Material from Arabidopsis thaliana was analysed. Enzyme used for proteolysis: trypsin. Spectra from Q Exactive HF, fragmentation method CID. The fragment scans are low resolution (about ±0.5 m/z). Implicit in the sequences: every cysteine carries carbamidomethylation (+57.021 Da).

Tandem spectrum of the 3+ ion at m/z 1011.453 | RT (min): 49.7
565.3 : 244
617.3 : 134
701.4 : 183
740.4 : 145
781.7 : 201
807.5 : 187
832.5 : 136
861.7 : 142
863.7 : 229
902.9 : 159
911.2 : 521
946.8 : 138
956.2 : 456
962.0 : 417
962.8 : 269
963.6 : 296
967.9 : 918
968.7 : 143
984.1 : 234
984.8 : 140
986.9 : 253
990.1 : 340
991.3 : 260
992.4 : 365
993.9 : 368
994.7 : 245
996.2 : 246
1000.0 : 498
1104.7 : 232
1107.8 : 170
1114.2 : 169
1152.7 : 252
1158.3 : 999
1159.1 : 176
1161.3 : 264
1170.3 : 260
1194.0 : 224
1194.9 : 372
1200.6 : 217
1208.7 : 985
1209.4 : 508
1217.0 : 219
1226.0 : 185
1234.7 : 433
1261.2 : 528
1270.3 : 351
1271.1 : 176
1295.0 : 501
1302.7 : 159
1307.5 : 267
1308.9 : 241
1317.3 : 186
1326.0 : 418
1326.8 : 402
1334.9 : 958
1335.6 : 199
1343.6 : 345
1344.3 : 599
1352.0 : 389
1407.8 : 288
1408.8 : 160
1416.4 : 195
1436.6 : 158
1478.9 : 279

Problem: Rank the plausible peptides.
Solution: SNENGDTPNHPM[+15.9949]GQTELSDGQLEAFKSL
Confidence: secure, 98%
Close rivals: n/a

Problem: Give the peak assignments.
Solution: 565.3 y5; 617.3 b6; 807.5 y7; 863.7 b16^2 or y24^3; 963.6 b18^2; 967.9 b27^3; 984.1 y18^2; 992.4 y9; 1107.8 y10; 1158.3 y21^2; 1170.3 b22^2; 1194.9 y11; 1208.7 y22^2; 1234.7 b23^2; 1261.2 b24-18^2; 1270.3 b24^2; 1295.0 y24^2; 1307.5 y12; 1343.6 b25^2; 1352.0 y25^2; 1407.8 b26^2; 1416.4 y26^2; 1436.6 y13

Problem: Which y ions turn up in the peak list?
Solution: y5, y7, y9, y10, y11, y12, y13, y18, y21, y22, y24, y25 and y26.

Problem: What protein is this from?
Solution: N-terminal acetyltransferase A complex auxiliary subunit NAA15 (NAA15, Q8VZM1), residues 866 to 893; number of other genes with the same peptide: 2.

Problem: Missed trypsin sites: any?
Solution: Yes: after K26 (1 in all).

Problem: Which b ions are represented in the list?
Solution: b6, b18, b22, b23, b24, b25, b26 and b27.